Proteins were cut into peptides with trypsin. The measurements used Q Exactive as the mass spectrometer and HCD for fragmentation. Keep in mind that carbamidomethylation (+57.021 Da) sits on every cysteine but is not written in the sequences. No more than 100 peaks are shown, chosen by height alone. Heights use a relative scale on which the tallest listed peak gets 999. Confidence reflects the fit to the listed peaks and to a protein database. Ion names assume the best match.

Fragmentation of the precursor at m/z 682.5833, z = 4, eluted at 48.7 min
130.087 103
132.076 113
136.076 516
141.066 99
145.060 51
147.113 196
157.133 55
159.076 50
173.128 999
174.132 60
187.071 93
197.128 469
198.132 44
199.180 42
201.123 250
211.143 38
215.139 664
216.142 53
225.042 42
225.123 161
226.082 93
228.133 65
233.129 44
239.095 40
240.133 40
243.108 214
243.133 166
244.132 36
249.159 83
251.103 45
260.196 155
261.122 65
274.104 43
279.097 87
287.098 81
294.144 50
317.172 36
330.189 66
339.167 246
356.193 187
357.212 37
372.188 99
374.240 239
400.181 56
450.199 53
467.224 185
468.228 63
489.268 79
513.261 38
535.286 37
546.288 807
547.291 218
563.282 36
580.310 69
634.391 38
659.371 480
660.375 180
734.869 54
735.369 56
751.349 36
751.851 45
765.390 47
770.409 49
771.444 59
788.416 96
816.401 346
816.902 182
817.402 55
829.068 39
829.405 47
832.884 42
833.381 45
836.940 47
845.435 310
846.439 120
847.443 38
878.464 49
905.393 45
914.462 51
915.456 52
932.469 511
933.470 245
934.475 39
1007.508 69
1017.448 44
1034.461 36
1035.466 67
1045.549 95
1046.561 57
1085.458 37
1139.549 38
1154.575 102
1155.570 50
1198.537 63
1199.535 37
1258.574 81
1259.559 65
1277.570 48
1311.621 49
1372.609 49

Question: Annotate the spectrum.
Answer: 130.087 = y1-NH3, 136.076 = Y immonium, 145.060 = SG internal, 147.113 = y1, 159.076 = GE-CO internal, 173.128 = LS-CO internal, 174.132 = LS-CO internal M+1, 187.071 = GE internal, 201.123 = LS internal, 215.139 = a2, 216.142 = a2 M+1, 225.123 = b2-H2O, 228.133 = LN internal, 243.108 = NQ internal, 243.133 = b2, 251.103 = YD-CO internal, 260.196 = y2, 274.104 = SGE internal, 279.097 = YD internal, 287.098 = GDN internal, 330.189 = y6++, 339.167 = b3-H2O, 356.193 = LNQ internal, 357.212 = y3-NH3, 374.240 = y3, 400.181 = LGDN internal, 467.224 = b4-H2O, 468.228 = b4-H2O M+1, 489.268 = y4, 546.288 = y5, 547.291 = y5 M+1, 580.310 = b5-H2O, 659.371 = y6, 660.375 = y6 M+1, 751.349 = b12-H2O++, 751.851 = b12-H2O++ M+1, 770.409 = y7-H2O, 788.416 = y7, 829.068 = y21+++, 829.405 = y21+++ M+1, 832.884 = b13-H2O++, 833.381 = b13-H2O++ M+1, 845.435 = y8, 846.439 = y8 M+1, 847.443 = y8 M+2, 914.462 = y9-H2O, 932.469 = y9, 933.470 = y9 M+1, 934.475 = y9 M+2, 1045.549 = y10, 1046.561 = y10 M+1, 1258.574 = b10-H2O, 1259.559 = b10-NH3

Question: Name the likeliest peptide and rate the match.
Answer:
1. ELNQLEDRYDKDYLSGELGDNLK	0.99

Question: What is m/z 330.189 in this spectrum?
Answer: Ion: y6++. m/z: 330.189. Corresponds to the last 6 residues (LGDNLK), charge 2+.

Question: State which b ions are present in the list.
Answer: b2.

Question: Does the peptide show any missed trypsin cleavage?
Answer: Yes, 2: after R8 and K11.